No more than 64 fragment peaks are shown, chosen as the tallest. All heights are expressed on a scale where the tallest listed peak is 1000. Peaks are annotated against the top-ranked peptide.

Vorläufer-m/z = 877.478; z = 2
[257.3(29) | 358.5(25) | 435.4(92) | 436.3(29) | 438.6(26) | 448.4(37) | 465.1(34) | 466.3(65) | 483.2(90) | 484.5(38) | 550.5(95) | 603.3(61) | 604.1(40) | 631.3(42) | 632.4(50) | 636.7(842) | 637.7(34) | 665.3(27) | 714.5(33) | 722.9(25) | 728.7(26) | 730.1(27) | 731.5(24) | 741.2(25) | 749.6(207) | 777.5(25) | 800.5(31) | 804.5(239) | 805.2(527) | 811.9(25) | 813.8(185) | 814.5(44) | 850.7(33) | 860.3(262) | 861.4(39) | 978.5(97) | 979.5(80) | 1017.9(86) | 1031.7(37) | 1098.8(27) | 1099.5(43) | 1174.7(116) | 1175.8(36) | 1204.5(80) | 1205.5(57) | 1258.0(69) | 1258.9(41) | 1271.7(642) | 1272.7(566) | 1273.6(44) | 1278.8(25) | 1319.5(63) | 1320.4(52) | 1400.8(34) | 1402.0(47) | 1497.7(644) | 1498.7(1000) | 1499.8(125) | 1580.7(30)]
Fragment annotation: 435.4 (y3 +LFR); 550.5 (y4 +D); 665.3 (y5 +D); 978.5 (y8 +VTL); 1174.7 (y10 +PV); 1271.7 (y11 +P); 636.7 (y11^2+); 1400.8 (y12 +E); 1497.7 (y13 +P); 749.6 (y13^2+); 813.8 (y14^2+ +Q); 257.3 (b2 +KQ); 483.2 (b4 +PE); 1204.5 (b11); 1319.5 (b12 +D); 804.5 (y14-18^2+); 465.1 (b4-18); 466.3 (b4-17); 436.3 (y3 13C); 1175.8 (y10 13C); 1205.5 (b11 13C); 1272.7 (y11 13C); 1320.4 (b12 13C)
Candidates:
  KQPEPPVVTLDDLFR 0.99
Modified residues: none
Cleavages seen: 9 of 14
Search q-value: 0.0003
Observed mass: 1752.941 Da

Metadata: The sample was prepared from Oryza sativa. Sample conditions: material: undifferentiated cultured cells; extract: tryptic digest. Proteins were cut into peptides with trypsin. Run on LTQ Orbitrap. Fragment masses are of low resolution, good to about 0.5 m/z.